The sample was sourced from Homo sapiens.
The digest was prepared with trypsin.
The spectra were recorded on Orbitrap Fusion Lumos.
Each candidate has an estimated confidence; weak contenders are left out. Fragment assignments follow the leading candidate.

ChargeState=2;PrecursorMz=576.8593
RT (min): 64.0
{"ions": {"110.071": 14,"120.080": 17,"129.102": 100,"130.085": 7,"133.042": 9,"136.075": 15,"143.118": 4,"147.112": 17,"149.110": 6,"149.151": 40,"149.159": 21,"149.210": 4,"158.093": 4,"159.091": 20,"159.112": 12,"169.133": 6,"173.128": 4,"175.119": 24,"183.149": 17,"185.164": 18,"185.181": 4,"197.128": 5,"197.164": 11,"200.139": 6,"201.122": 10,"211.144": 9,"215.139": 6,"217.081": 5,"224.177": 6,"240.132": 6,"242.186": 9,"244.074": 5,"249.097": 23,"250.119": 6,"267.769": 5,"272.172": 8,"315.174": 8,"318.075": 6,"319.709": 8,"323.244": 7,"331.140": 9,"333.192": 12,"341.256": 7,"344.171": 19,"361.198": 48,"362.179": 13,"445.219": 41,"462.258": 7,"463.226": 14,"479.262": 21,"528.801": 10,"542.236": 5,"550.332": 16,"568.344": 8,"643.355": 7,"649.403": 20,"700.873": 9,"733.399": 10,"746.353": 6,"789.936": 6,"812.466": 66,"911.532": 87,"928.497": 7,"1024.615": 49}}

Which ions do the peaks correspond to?
175.119 is y1, 550.332 is y4, 649.403 is y5, 812.466 is y6, 911.532 is y7, 1024.615 is y8, 242.186 is b2, 341.256 is b3, 158.093 is y1-NH3, 224.177 is b2-H2O, 323.244 is b3-H2O, 568.344 is parent-NH3 2+, 136.075 is Y immonium

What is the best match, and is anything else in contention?
KLVYVYLVR (99%)

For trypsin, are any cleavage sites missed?
After K1; 1 in total.